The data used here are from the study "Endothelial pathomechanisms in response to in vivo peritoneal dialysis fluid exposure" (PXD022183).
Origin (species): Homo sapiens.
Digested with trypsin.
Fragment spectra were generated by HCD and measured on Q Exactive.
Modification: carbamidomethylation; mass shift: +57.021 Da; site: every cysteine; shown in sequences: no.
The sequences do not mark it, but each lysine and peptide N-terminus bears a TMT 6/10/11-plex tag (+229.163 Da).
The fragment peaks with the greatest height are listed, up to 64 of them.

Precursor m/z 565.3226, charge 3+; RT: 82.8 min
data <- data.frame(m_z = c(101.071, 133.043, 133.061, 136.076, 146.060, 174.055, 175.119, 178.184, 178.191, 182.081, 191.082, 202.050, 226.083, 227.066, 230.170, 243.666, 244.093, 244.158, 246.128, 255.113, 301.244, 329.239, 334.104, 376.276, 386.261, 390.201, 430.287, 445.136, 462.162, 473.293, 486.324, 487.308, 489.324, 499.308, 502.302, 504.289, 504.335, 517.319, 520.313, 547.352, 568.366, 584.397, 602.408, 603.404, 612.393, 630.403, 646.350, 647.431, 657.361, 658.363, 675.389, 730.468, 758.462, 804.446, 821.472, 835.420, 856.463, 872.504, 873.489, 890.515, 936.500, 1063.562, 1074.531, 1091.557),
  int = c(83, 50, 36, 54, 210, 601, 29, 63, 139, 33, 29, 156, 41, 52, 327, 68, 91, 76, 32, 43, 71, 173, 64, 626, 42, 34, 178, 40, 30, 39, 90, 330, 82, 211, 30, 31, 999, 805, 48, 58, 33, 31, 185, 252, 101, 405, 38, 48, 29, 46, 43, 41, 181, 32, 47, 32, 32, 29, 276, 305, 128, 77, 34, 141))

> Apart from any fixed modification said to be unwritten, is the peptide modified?
Yes, the peptide is modified: dioxidation on W7.

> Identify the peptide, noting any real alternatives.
{"VTSIQDW[Dioxidation]VQK": "90%"}

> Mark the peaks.
Imm-Q at 101.071 | tag ion at 230.170 | int QD at 244.093 | y2-NH3(2+) at 244.158 | a1 at 301.244 | b1 at 329.239 | int DW[Dioxidation] at 334.104 | y1 at 376.276 | b2 at 430.287 | int QDW[Dioxidation] at 462.162 | y2-H2O at 486.324 | y2-NH3 at 487.308 | a3 at 489.324 | b3-H2O at 499.308 | y2 at 504.335 | b3 at 517.319 | a4 at 602.408 | y3 at 603.404 | b4-H2O at 612.393 | b4 at 630.403 | a5 at 730.468 | b5 at 758.462 | y4-NH3 at 804.446 | y4 at 821.472 | b6-NH3 at 856.463 | b6 at 873.489 | y5 at 936.500 | a7 at 1063.562 | b7-NH3 at 1074.531 | b7 at 1091.557

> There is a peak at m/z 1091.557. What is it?
It is b7 at m/z 1091.557: the first 7 residues (VTSIQDW), charge 1+.

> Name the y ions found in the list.
y1, y2, y3, y4 and y5.

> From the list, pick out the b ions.
b1, b2, b3, b4, b5, b6 and b7.